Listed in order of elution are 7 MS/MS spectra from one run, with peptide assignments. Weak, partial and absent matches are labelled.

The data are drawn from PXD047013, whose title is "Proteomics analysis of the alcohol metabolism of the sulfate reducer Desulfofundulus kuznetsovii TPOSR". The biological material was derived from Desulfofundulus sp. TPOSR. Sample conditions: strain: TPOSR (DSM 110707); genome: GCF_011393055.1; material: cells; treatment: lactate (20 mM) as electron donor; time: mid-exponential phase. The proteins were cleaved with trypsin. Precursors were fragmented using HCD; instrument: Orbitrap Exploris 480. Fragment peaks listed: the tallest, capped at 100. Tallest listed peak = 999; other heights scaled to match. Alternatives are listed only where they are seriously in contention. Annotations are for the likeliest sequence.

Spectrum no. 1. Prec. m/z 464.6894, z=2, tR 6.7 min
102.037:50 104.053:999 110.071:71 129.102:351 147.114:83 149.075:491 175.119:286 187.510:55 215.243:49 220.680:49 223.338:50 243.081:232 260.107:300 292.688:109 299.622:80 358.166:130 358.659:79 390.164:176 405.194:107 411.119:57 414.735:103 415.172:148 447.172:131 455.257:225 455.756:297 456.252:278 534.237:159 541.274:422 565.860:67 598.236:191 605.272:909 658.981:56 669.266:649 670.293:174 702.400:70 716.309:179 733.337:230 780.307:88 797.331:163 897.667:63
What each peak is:
175.12	y1+
598.24	y4+
299.62	y4++
669.27	y5+
797.33	y6+
260.11	b2+
405.19	y3-CH4SO+
534.24	y4-CH4SO+
605.27	y5-CH4SO+
733.34	y6-CH4SO+
780.31	y6-NH3+
390.16	y6-H2O++
243.08	b2-NH3+
104.05	imm(M)
Peptide: MQAEM[+15.9949]M[+15.9949]R (75%); else another sequence or form (25%)

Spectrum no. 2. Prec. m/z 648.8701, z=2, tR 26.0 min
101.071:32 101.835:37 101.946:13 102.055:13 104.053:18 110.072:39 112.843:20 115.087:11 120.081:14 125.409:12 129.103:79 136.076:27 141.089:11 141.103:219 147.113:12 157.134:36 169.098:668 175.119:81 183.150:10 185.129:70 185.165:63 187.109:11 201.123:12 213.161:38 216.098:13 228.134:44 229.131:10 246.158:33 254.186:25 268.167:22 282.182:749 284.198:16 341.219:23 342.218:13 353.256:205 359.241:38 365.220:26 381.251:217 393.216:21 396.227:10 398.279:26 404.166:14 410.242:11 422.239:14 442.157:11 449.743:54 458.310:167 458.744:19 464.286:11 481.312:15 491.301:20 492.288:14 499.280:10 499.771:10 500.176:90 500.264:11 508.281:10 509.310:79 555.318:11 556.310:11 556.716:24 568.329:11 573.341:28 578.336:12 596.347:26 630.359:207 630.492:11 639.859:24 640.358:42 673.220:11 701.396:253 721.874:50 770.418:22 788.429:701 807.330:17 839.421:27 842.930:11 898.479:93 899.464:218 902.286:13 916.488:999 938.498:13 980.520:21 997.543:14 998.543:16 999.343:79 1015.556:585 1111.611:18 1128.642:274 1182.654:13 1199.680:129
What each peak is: -
Peptide: not identified

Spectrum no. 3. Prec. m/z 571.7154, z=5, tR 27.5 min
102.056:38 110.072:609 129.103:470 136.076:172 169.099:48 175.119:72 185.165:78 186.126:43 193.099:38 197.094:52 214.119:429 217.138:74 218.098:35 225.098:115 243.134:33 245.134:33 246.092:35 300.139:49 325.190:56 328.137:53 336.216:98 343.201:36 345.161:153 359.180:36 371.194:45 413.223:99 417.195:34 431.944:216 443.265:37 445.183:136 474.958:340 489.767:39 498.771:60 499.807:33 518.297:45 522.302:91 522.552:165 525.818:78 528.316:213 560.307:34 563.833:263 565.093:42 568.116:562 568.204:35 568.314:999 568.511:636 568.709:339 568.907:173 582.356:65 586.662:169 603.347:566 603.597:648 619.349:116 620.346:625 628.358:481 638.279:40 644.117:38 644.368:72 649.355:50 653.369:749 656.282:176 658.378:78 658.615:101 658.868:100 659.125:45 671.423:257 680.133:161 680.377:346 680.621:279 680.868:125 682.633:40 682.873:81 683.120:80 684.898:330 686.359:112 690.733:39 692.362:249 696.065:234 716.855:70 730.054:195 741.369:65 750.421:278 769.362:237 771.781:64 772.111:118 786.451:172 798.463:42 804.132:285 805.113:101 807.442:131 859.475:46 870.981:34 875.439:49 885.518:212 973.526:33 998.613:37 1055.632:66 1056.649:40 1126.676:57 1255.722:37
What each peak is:
175.12	y1+
431.94	y11+++
474.96	y12+++
586.66	y15+++
620.35	y16+++
653.37	y17+++
696.07	y18+++
771.78	y21+++
804.13	y22+++
225.10	b2+
445.18	b4+
300.14	b6++
656.28	b7+
769.36	b8+
498.77	b10++
716.86	b14++
525.82	y9-NH3++
582.36	y10-NH3++
870.98	y15-NH3++
638.28	b7-H2O+
489.77	b10-H2O++
741.37	a8+
568.12	parent-H2O^5
568.31	parent-NH3^5
325.19	internal PGGL
102.06	imm(E)
110.07	imm(H)
136.08	imm(Y)
568.51	parent-NH3^5 isotope
568.71	parent-NH3^5 2nd isotope
568.91	parent-NH3^5 3rd isotope
772.11	y21+++ isotope
Peptide: HSGYPGGLKVTGYDELLARRPELAVR (65%); else another sequence or form (35%)

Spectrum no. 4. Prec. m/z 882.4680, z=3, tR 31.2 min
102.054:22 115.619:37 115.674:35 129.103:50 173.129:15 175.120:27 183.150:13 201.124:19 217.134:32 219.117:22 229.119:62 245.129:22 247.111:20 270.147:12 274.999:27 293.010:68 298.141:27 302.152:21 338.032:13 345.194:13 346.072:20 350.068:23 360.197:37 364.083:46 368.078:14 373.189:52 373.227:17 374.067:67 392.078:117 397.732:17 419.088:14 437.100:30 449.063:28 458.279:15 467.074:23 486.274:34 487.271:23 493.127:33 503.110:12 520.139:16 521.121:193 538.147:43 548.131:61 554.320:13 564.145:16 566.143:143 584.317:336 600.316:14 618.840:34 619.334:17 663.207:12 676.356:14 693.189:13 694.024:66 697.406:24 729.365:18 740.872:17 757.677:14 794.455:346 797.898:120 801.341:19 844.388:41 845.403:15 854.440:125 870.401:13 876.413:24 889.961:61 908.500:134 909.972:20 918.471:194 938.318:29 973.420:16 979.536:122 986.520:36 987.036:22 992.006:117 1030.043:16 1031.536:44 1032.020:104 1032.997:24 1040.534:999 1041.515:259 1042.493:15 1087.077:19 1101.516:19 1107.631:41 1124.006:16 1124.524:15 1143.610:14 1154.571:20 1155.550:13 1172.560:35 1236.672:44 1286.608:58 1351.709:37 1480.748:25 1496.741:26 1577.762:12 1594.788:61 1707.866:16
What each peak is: -
Peptide: no reliable match

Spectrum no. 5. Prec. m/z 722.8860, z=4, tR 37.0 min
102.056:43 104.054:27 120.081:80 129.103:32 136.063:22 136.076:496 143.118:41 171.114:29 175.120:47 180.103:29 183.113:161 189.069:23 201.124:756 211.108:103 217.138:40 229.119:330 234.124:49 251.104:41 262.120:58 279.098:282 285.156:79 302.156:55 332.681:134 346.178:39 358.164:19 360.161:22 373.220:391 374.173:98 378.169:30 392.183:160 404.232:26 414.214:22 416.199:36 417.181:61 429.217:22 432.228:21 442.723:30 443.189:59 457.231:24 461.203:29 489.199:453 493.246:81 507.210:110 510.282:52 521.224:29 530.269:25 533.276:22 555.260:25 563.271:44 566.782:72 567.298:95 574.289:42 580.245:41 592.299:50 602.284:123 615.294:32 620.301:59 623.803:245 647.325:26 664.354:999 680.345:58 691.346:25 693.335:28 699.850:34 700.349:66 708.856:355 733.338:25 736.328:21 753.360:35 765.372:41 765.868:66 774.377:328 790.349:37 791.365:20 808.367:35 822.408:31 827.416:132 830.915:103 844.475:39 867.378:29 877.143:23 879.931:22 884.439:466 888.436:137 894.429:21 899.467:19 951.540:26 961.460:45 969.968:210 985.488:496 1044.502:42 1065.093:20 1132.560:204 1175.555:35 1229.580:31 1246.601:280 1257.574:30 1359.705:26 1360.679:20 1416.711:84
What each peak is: -
Peptide: none found
Seems to contain ions of: EVYDLMGINFTGYPGHPTR, charge 3, m/z 723.02; its peaks: y1+ 175.12, b2+ 229.12, y3+ 373.22, b3+ 392.18, b4+ 507.21, y4+ 510.28, y5+ 567.30, y6+ 664.35, y7+ 827.42, y8+ 884.44, y9+ 985.49, y10+ 1132.56, y11+ 1246.60

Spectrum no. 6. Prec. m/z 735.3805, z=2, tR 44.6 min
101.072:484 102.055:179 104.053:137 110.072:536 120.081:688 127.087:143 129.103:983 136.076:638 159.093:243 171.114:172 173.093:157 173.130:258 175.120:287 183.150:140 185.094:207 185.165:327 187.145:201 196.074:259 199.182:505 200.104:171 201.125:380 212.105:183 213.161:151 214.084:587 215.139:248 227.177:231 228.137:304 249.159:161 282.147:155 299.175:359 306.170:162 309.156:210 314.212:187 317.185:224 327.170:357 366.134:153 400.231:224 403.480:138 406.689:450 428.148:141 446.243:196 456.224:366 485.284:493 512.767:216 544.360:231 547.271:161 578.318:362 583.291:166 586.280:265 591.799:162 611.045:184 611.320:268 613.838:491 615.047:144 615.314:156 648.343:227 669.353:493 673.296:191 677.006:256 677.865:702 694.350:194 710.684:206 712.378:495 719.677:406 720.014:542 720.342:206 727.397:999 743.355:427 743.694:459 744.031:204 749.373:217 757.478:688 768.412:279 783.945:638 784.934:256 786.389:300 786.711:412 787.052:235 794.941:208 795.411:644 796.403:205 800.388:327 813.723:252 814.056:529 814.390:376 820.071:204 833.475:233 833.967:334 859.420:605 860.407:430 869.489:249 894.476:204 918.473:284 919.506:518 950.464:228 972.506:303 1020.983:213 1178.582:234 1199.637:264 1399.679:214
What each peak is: -
Peptide: no reliable match

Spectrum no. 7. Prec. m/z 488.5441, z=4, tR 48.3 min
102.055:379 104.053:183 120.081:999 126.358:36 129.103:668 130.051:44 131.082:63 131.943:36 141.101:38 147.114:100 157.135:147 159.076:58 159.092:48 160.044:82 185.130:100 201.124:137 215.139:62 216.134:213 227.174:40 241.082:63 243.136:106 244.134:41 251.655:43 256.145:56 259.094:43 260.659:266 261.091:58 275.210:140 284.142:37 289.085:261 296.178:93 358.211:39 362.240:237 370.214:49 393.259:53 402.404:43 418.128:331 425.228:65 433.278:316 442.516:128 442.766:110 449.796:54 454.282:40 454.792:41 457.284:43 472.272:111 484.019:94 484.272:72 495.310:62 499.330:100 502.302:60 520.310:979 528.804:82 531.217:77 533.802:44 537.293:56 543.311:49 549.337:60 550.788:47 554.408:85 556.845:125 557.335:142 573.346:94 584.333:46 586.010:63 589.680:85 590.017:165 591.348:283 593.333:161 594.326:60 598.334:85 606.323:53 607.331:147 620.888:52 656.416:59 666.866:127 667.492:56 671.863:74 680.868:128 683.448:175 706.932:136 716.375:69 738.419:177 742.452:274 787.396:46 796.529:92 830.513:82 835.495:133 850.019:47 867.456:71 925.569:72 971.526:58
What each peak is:
393.26	y6++
449.80	y7++
499.33	y8++
556.85	y9++
620.89	y10++
656.42	y11++
706.93	y12++
742.45	y13++
495.31	y13+++
835.50	y14++
557.34	y14+++
589.68	y15+++
442.52	y15++++
185.13	b2+
157.14	a2+
102.06	imm(E)
159.09	imm(W)
442.77	y15++++ isotope
590.02	y15+++ isotope
Peptide: LAPWATAKDVILEVLRR (90%)